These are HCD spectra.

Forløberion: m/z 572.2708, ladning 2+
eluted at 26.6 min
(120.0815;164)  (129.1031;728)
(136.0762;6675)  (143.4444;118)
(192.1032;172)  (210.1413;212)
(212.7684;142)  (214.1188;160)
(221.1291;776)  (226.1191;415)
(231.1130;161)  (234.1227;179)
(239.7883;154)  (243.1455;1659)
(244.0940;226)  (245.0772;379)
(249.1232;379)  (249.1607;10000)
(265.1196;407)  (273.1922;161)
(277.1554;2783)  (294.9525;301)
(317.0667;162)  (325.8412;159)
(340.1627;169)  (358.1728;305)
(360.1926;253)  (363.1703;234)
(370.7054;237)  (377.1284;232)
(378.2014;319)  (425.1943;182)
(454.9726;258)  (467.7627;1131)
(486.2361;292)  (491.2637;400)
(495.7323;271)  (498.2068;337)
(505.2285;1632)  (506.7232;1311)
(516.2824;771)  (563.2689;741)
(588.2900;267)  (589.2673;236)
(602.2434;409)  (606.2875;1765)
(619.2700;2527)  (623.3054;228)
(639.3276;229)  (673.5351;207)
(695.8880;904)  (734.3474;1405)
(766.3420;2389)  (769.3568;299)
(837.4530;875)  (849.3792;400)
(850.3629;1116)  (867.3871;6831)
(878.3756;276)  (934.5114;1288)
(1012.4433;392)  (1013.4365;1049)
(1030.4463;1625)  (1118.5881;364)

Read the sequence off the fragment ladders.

The 2+ precursor at m/z 572.2708 corresponds to a neutral mass of 1142.527 Da.

y series, C-terminal end first, starting from the mass of water plus a proton (19.018):
y(n) 377.1284: +358.1106 = an unresolved gap
y(n) 505.2285: +128.1001 = K
y(n) 619.2700: +114.0415 = N
y(n) 766.3420: +147.0720 = F
y(n) 867.3871: +101.0451 = T
y(n) 1030.4463: +163.0592 = Y
Beyond the last y ion, up to the whole peptide (MH+): 113.09 = L/I

The b series is read from the N-terminus and starts from a proton (1.007):
b2 277.1554: +276.1481 = tentatively L/I + Y, order unknown
b3 378.2014: +101.0460 = T

These steps get as far as LYTFNK{358.1106}, leaving the gaps open. L is written for L/I.

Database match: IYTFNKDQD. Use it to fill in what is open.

358.1106: DQD, 358.112 by calculation
Its calculated mass is 1142.524 Da, and the precursor gives 1142.527.

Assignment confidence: firm, 99%
Annotation: 249.1607 -> a2; 867.3871 -> y7; 136.0762 -> immonium Y; 277.1554 -> b2; 619.2700 -> y5; 766.3420 -> y6; 243.1455 -> internal-NK; 505.2285 -> y4; 1030.4463 -> y8; 506.7232 -> y8-H2O++; 850.3629 -> y7-NH3; 1013.4365 -> y8-NH3; 221.1291 -> internal-TF-CO; 563.2689 -> parent-H2O++; 602.2434 -> y5-NH3; 265.1196 -> internal-YT; 491.2637 -> internal-TFNK; 849.3792 -> y7-H2O; 1012.4433 -> y8-H2O; 245.0772 -> y2-NH3; 249.1232 -> internal-TF; 378.2014 -> b3; 358.1728 -> internal-NKD; 360.1926 -> b3-H2O; 363.1703 -> internal-TFN; 377.1284 -> y3; 244.0940 -> y2-H2O; 425.1943 -> y7-H2O++; 120.0815 -> immonium F; 231.1130 -> internal-TF-H2O